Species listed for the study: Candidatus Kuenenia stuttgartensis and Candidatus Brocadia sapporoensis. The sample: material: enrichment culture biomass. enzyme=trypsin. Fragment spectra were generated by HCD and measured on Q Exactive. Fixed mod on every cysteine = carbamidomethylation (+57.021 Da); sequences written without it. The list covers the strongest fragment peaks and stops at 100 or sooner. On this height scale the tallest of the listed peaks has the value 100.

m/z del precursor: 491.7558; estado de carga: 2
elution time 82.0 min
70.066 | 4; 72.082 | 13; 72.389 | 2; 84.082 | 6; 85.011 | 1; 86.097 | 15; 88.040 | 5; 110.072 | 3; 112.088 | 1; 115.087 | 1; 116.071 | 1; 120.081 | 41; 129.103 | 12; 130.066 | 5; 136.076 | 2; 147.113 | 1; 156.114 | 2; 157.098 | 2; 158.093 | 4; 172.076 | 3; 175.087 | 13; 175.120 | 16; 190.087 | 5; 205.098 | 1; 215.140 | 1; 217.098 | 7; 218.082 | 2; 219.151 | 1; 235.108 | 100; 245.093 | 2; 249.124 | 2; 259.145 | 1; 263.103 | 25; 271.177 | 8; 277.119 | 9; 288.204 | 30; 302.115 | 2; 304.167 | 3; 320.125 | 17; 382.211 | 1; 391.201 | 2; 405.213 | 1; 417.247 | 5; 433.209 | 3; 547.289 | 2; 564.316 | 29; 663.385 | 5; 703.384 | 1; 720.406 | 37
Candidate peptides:
1) DFGVFEIR, 99%
Modified residues: none | Molecular formula: C46H67N11O13 | Calculated monoisotopic mass: 981.4920 Da | Precursor mass error: +5.2 ppm | Measured neutral mass: 981.497 Da | Residues the ladder does not order: D1-F2
Ions assigned: 235.11 = a2, 120.08 = imm F, 720.41 = y6, 288.20 = y2, 564.32 = y4, 263.10 = b2, 320.13 = b3, 175.12 = y1, 86.10 = imm L/I, 72.08 = imm V, 129.10 = int GV-CO, 277.12 = int FE, 271.18 = y2-NH3, 663.39 = y5, 417.25 = y3, 88.04 = a1, 158.09 = y1-NH3, 304.17 = int FGV, 433.21 = int GVFE, 547.29 = y4-NH3, 249.12 = int FE-CO, 302.12 = b3-H2O, 157.10 = int GV, 245.09 = b2-H2O, 205.10 = int FG, 703.38 = y6-NH3, 112.09 = imm R-NH3